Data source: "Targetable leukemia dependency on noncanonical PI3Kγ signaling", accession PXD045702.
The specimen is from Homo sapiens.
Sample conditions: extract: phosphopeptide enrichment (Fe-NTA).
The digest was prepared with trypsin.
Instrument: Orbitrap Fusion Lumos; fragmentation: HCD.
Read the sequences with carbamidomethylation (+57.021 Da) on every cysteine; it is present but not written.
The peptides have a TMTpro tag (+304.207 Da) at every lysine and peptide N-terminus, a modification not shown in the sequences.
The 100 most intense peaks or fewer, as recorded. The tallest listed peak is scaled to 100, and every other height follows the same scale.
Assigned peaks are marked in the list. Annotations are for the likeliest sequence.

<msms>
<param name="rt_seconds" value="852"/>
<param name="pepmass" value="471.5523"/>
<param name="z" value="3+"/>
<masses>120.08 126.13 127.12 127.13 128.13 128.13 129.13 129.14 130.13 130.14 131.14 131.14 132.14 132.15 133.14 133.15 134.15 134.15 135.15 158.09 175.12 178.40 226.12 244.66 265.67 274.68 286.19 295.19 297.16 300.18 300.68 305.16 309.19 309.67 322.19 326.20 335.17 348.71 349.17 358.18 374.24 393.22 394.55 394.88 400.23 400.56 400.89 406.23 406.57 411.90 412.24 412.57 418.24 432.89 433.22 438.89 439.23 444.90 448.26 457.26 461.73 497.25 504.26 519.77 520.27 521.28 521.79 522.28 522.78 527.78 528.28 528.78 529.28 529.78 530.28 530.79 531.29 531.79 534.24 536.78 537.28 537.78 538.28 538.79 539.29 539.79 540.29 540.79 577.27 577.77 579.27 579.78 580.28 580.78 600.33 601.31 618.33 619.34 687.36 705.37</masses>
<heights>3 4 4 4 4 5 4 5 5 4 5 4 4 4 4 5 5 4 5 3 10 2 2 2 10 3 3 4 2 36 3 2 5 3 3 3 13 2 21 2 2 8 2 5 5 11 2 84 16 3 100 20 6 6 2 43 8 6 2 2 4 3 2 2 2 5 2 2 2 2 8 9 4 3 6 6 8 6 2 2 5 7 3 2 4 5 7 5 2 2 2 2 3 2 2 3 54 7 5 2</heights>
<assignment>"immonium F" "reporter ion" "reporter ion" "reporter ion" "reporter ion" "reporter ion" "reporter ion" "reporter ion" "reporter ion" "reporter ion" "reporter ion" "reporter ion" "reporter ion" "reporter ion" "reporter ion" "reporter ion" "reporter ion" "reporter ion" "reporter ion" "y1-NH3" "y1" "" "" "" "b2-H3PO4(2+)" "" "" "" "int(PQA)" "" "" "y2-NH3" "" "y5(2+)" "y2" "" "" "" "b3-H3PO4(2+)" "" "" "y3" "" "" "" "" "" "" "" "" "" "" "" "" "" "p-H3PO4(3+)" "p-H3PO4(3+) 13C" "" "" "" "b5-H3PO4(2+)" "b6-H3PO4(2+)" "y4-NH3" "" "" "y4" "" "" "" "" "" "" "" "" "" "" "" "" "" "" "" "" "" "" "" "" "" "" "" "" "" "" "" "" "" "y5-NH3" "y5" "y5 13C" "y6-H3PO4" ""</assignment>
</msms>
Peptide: S[Phospho]RS[Phospho]PQAFR
Match confidence: very high
Also possible: none
Mods: phosphorylation on S1 and phosphorylation on S3
Chemical formula: C48[13C]7H92N16[15N]2O21P2
Mass error: +1.1 ppm
Backbone bonds with an ion: 5 of 7
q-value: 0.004
Taxon: Homo sapiens
Observed mass: 1411.635 Da